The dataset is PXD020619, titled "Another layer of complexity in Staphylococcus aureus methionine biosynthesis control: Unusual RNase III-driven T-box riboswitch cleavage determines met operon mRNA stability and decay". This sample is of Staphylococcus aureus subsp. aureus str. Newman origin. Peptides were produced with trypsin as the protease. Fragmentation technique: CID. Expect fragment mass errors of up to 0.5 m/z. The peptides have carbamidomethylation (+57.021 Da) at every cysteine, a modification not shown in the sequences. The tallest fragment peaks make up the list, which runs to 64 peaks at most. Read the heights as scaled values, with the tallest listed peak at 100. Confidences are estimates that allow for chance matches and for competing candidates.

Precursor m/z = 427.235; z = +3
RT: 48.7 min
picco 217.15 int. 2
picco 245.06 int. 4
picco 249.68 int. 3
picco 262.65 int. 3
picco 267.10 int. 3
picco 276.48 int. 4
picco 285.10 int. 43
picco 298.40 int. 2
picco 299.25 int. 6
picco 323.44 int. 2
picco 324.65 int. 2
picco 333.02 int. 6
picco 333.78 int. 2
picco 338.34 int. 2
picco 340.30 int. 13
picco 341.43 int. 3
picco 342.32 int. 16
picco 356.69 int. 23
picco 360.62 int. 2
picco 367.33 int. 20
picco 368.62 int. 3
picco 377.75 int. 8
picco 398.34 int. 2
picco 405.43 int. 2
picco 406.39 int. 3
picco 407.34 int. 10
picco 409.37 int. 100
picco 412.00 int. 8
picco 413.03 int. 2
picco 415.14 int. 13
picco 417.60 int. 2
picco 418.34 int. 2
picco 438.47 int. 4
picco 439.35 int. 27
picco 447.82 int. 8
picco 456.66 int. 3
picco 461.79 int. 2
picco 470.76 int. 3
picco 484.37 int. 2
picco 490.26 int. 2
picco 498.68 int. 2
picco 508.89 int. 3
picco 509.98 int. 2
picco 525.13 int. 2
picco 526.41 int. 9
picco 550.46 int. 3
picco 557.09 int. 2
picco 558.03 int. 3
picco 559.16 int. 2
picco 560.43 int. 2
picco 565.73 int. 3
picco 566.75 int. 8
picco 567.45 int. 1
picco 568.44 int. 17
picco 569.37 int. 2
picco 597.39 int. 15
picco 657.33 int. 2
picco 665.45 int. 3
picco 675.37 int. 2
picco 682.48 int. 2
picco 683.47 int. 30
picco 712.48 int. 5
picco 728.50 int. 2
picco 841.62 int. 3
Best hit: FK[Label:13C(6)15N(2)]EIADEVNAK[Label:13C(6)15N(2)]
P(correct): 0.99
Modified residues: a heavy SILAC label on K2 and a heavy SILAC label on K11
Theoretical neutral mass: 1278.6791 Da
Bonds covered: 6 of 10
Neutral mass: 1278.683 Da
Order not shown by the fragments: K2-I4, N9-K11
Annotated peaks:
picco 217.15 int. 2 n/a
picco 245.06 int. 4 n/a
picco 249.68 int. 3 n/a
picco 262.65 int. 3 n/a
picco 267.10 int. 3 n/a
picco 276.48 int. 4 n/a
picco 285.10 int. 43 y5^2+
picco 298.40 int. 2 n/a
picco 299.25 int. 6 b5^2+
picco 323.44 int. 2 n/a
picco 324.65 int. 2 n/a
picco 333.02 int. 6 n/a
picco 333.78 int. 2 n/a
picco 338.34 int. 2 n/a
picco 340.30 int. 13 y3
picco 341.43 int. 3 n/a
picco 342.32 int. 16 y6^2+
picco 356.69 int. 23 b6^2+
picco 360.62 int. 2 n/a
picco 367.33 int. 20 n/a
picco 368.62 int. 3 n/a
picco 377.75 int. 8 y7^2+
picco 398.34 int. 2 n/a
picco 405.43 int. 2 n/a
picco 406.39 int. 3 n/a
picco 407.34 int. 10 n/a
picco 409.37 int. 100 n/a
picco 412.00 int. 8 n/a
picco 413.03 int. 2 n/a
picco 415.14 int. 13 n/a
picco 417.60 int. 2 n/a
picco 418.34 int. 2 n/a
picco 438.47 int. 4 n/a
picco 439.35 int. 27 y4
picco 447.82 int. 8 n/a
picco 456.66 int. 3 n/a
picco 461.79 int. 2 n/a
picco 470.76 int. 3 n/a
picco 484.37 int. 2 n/a
picco 490.26 int. 2 n/a
picco 498.68 int. 2 n/a
picco 508.89 int. 3 n/a
picco 509.98 int. 2 n/a
picco 525.13 int. 2 n/a
picco 526.41 int. 9 b4
picco 550.46 int. 3 n/a
picco 557.09 int. 2 n/a
picco 558.03 int. 3 n/a
picco 559.16 int. 2 n/a
picco 560.43 int. 2 n/a
picco 565.73 int. 3 n/a
picco 566.75 int. 8 y10^2+
picco 567.45 int. 1 n/a
picco 568.44 int. 17 y5
picco 569.37 int. 2 y5 iso1
picco 597.39 int. 15 b5
picco 657.33 int. 2 n/a
picco 665.45 int. 3 y6-H2O
picco 675.37 int. 2 n/a
picco 682.48 int. 2 n/a
picco 683.47 int. 30 y6
picco 712.48 int. 5 b6
picco 728.50 int. 2 n/a
picco 841.62 int. 3 b7